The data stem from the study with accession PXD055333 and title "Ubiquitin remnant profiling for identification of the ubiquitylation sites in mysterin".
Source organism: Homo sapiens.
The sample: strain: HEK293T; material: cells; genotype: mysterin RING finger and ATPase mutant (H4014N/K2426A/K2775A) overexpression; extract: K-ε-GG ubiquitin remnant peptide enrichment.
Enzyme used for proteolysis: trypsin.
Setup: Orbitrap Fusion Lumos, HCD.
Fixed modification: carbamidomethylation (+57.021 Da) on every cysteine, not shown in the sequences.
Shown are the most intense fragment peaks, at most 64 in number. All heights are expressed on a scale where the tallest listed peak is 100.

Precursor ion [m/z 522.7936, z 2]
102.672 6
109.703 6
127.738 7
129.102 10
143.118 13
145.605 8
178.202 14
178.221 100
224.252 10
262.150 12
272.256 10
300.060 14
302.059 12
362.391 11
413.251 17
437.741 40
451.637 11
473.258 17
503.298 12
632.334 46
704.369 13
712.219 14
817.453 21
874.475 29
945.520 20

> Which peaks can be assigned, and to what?
143.118 a2, 262.150 y2, 413.251 b3, 437.741 y6 2+, 473.258 y7 2+, 503.298 y4, 632.334 y5, 874.475 y6, 945.520 y7

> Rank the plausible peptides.
VAK[GG]EQISR (prob. 0.99)

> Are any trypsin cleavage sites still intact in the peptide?
Count: 0.

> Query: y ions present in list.
y2, y4, y5, y6 and y7.

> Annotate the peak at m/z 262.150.
Ion: y2. m/z: 262.150. Corresponds to the last 2 residues (SR), charge 1+.

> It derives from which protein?
NAD-dependent protein deacetylase sirtuin-1 (SIRT1, Q96EB6), residues 628 to 635.